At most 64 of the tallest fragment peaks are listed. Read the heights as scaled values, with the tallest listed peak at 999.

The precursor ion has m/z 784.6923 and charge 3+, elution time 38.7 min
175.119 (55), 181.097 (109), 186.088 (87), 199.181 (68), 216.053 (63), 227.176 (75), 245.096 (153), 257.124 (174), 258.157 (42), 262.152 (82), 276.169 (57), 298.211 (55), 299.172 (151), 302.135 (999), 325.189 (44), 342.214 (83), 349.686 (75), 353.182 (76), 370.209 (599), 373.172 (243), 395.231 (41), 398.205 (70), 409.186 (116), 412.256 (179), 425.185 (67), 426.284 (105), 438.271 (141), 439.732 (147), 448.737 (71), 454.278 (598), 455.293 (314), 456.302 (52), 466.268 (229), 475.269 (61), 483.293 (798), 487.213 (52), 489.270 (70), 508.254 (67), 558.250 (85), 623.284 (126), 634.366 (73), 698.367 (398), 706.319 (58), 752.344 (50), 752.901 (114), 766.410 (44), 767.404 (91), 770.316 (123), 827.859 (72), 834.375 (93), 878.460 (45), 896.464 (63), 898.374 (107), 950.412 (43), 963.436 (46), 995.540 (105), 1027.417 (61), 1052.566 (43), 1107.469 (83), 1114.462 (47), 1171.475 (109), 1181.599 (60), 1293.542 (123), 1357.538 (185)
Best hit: RTPVPM[Oxidation]PTVGEGSEQMDVM[Dioxidation]SR
Posterior probability: 80%
Other contenders: RTPVPM[Oxidation]PTVGEGSEQM[Dioxidation]DVMSR 10%
Organism: Ectocarpus siliculosus | Neutral mass: 2351.055 Da
Fragment annotation, taking the likeliest candidate: 175.12 [y1], 262.15 [y2], 425.19 [y3], 770.32 [y6], 898.37 [y7], 1027.42 [y8], 1114.46 [y9], 1171.48 [y10], 1357.54 [y12], 827.86 [y15++], 258.16 [b2], 454.28 [b4], 276.17 [b5++], 698.37 [b6], 349.69 [b6++], 896.46 [b8], 448.74 [b8++], 995.54 [b9], 1052.57 [b10], 1181.60 [b11], 634.37 [b6-CH4SO], 878.46 [b8-H2O], 439.73 [b8-H2O++], 489.27 [b9-H2O++], 426.28 [a4], 395.23 [TPVP internal]

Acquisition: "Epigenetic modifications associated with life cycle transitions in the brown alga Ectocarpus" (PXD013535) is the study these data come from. Taxonomy: Ectocarpus siliculosus. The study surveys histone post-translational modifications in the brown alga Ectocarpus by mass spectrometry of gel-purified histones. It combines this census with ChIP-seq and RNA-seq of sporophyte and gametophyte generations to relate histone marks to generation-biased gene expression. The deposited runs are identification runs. Recorded for this sample: strain: Ec32; material: histones from isolated nuclei; extract: acid-extracted histones, SDS-PAGE gel band, protease digest. Digestion enzyme: trypsin. Fragmentation by HCD; spectra measured on Q Exactive HF-X.